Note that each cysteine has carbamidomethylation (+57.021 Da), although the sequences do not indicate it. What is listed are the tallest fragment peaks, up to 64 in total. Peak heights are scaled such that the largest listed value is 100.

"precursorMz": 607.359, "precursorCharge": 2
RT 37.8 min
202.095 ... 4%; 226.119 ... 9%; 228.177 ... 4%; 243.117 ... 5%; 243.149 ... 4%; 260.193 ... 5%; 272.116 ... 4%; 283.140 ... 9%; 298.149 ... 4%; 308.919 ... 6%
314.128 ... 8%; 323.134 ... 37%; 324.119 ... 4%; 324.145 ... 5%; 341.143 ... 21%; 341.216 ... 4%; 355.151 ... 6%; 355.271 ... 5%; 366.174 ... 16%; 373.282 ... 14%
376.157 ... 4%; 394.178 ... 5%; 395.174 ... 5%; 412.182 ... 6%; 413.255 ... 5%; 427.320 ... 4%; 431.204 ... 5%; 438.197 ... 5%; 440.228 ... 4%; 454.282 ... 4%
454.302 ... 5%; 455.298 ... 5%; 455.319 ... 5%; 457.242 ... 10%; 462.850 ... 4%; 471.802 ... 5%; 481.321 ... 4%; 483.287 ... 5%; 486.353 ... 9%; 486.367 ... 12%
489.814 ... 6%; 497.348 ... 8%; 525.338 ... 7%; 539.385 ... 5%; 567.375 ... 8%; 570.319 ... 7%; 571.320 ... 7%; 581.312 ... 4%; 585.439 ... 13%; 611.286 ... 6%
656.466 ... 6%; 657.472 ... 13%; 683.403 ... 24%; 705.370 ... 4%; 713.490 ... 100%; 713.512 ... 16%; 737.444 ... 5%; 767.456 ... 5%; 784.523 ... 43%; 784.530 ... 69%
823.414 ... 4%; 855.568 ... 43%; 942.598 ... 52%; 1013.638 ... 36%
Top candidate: EAASAAGAVILLK
Confidence: firm, 99%
Modified residues: none
Formula: C54H96N14O17
Intensity explained: 51%
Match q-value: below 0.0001
From protein: Bifunctional NAD(P)H-hydrate repair enzyme (nnrE, A0A0H3C9N6)
Position in protein: 383-395
Neutral mass: 1212.703 Da
Order taken from the database: E1-A2, L12-K13
Assignments:
202.095 ... 4% unknown; 226.119 ... 9% unknown; 228.177 ... 4% unknown; 243.117 ... 5% unknown; 243.149 ... 4% unknown; 260.193 ... 5% y2; 272.116 ... 4% unknown; 283.140 ... 9% unknown; 298.149 ... 4% unknown; 308.919 ... 6% unknown
314.128 ... 8% unknown; 323.134 ... 37% unknown; 324.119 ... 4% unknown; 324.145 ... 5% unknown; 341.143 ... 21% b4-H2O; 341.216 ... 4% internal GAVI; 355.151 ... 6% unknown; 355.271 ... 5% y3-H2O; 366.174 ... 16% unknown; 373.282 ... 14% y3
376.157 ... 4% unknown; 394.178 ... 5% unknown; 395.174 ... 5% unknown; 412.182 ... 6% b5-H2O; 413.255 ... 5% unknown; 427.320 ... 4% unknown; 431.204 ... 5% unknown; 438.197 ... 5% unknown; 440.228 ... 4% unknown; 454.282 ... 4% unknown
454.302 ... 5% unknown; 455.298 ... 5% unknown; 455.319 ... 5% unknown; 457.242 ... 10% unknown; 462.850 ... 4% unknown; 471.802 ... 5% y10^2; 481.321 ... 4% unknown; 483.287 ... 5% unknown; 486.353 ... 9% unknown; 486.367 ... 12% y4
489.814 ... 6% unknown; 497.348 ... 8% unknown; 525.338 ... 7% unknown; 539.385 ... 5% unknown; 567.375 ... 8% unknown; 570.319 ... 7% unknown; 571.320 ... 7% unknown; 581.312 ... 4% unknown; 585.439 ... 13% y5; 611.286 ... 6% b8-H2O
656.466 ... 6% y6; 657.472 ... 13% unknown; 683.403 ... 24% unknown; 705.370 ... 4% unknown; 713.490 ... 100% y7; 713.512 ... 16% unknown; 737.444 ... 5% unknown; 767.456 ... 5% unknown; 784.523 ... 43% unknown; 784.530 ... 69% y8
823.414 ... 4% unknown; 855.568 ... 43% y9; 942.598 ... 52% y10; 1013.638 ... 36% y11

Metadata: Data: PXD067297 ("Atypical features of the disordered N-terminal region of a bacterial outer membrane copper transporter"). Source organism: Caulobacter vibrioides NA1000. Periplasmic/OM extraction with Zwittergent, FASP digestion with trypsin or trypsin/Glu-C, nanoElute C18 column, timsTOF Pro PASEF, Mascot search. Digestion was done with trypsin. Run on timsTOF Pro.